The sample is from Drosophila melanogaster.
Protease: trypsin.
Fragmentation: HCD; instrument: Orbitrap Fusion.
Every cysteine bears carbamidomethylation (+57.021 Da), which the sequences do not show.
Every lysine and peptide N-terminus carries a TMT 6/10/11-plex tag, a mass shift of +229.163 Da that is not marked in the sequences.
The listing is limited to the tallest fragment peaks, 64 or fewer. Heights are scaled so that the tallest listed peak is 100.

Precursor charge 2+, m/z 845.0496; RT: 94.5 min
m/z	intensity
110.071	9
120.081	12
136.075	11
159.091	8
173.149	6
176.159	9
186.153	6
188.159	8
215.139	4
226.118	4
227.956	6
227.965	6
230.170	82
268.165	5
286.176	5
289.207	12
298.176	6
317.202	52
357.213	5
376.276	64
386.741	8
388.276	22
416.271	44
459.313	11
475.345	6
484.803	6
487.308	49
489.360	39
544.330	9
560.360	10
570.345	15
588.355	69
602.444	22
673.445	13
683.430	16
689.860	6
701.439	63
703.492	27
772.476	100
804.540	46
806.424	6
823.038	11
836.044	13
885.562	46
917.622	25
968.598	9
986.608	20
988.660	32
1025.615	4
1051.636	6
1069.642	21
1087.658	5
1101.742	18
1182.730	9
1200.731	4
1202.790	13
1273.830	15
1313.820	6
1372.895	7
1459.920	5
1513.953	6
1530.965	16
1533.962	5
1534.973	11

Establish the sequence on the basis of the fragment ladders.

The neutral mass of the precursor (m/z 845.0496, 2+) is 1688.085 Da.

y ladder, read from the C-terminal end, beginning with water plus a proton (19.018):
y1 376.276: +357.258 = K(+229.16)
y2 489.360: +113.084 = L/I
y3 602.444: +113.084 = L/I
y4 703.492: +101.048 = T
y5 804.540: +101.048 = T
y6 917.622: +113.082 = L/I
y7 988.660: +71.038 = A
y8 1101.742: +113.082 = L/I
y9 1202.790: +101.048 = T
y10 1273.830: +71.040 = A
y11 1372.895: +99.065 = V
Final y -> MH+: 316.20 = S with the terminal +229.16

Beginning at a proton (1.007), read the b ions from the N-terminus:
b1 317.202: +316.195 = S with the terminal +229.16
b2 416.271: +99.069 = V
b3 487.308: +71.037 = A
b4 588.355: +101.047 = T
b5 701.439: +113.084 = L/I
b6 772.476: +71.037 = A
b7 885.562: +113.086 = L/I
b8 986.608: +101.046 = T
b9 1087.658: +101.050 = T
b10 1200.731: +113.073 = L/I
b11 1313.820: +113.089 = L/I
From the last b ion to the whole peptide (MH+, less water): 357.26 = K(+229.16)

The matching sequence is SVATLAITTLLK, which has a calculated mass of 1688.085 Da. Note that the steps do not separate L from I.

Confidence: very high, 99%
Fragment assignments: 772.476 -> b6 | 230.170 -> tag ion | 588.355 -> b4 | 376.276 -> y1 | 701.439 -> b5 | 317.202 -> b1 | 487.308 -> b3 | 804.540 -> y5 | 885.562 -> b7 | 416.271 -> b2 | 489.360 -> y2 | 988.660 -> y7 | 703.492 -> y4 | 917.622 -> y6 | 602.444 -> y3 | 388.276 -> a2 | 1069.642 -> b9-H2O | 986.608 -> b8 | 1101.742 -> y8 | 683.430 -> b5-H2O | 1273.830 -> y10 | 570.345 -> b4-H2O | 836.044 -> precursor-H2O++ | 1202.790 -> y9 | 673.445 -> a5 | 289.207 -> a1 | 459.313 -> y6++ | 560.360 -> a4 | 1182.730 -> b10-H2O | 968.598 -> b8-H2O | 1372.895 -> y11 | 1313.820 -> b11 | 357.213 -> int. ATLA | 1087.658 -> b9 | 286.176 -> int. ATL | 268.165 -> int. ATL-H2O | 1200.731 -> b10 | 215.139 -> int. TL